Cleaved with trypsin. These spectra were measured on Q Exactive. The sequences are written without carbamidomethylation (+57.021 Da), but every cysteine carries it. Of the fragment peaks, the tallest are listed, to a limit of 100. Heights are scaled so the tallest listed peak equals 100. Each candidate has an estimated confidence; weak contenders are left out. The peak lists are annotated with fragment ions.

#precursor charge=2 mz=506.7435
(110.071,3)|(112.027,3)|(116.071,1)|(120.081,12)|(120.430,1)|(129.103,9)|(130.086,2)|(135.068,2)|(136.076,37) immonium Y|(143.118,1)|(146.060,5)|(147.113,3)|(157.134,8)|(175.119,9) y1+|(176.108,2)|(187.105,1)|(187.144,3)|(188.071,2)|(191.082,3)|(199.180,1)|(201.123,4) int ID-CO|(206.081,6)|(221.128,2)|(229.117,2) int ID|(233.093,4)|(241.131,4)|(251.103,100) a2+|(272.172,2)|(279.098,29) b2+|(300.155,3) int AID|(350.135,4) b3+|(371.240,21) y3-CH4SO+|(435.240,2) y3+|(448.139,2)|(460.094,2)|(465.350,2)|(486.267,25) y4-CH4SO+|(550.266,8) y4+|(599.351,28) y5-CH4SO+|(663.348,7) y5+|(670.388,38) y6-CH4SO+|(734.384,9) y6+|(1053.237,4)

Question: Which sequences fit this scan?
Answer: DYAIDIM(ox)R (99%)

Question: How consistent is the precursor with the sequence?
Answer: Theory gives m/z 506.7420; the error is then +2.9 ppm.

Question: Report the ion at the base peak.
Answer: m/z 251.103 is due to a2+, that is, the first 2 residues (DY), charge 1+, minus CO.